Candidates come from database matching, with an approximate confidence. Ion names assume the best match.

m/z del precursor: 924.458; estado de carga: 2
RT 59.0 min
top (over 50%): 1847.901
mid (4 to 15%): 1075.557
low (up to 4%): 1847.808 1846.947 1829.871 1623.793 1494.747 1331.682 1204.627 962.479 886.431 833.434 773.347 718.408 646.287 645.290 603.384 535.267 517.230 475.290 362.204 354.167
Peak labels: b3 = 354.167, y3 = 362.204, y4 = 475.290, b4 = 517.230, y5 = 603.384, b5 = 645.290, y6 = 718.408, b6 = 773.347, y7 = 833.434, b7 = 886.431, y8 = 962.479, y9 = 1075.557, y11 = 1331.682, y12 = 1494.747, y13 = 1623.793, prec = 1847.901
First choice: (-17.03)-QLEYQQLEDDKLSQK 99%
Mods: cyclisation to pyroglutamate on the N-terminus
Chemical formula: C80H126N20O30
Matched intensity: 93%
Bonds covered: 11 of 14
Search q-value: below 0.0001
Source protein: Band 4.1-like protein 3 (EPB41L3, Q9Y2J2)
Observed mass: 1846.901 Da

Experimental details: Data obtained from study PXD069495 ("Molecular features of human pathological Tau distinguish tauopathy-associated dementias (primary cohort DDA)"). Species of origin: Homo sapiens. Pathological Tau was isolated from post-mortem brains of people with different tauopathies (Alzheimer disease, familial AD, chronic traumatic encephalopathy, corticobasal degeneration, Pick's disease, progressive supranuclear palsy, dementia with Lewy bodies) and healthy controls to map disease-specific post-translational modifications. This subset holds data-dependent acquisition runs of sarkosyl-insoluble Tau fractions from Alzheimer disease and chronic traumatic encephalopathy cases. The sample: material: cerebral cortex; clinical group: Alzheimer disease; extract: sarkosyl-insoluble fraction. The digest was prepared with trypsin. MS instrument: timsTOF Pro.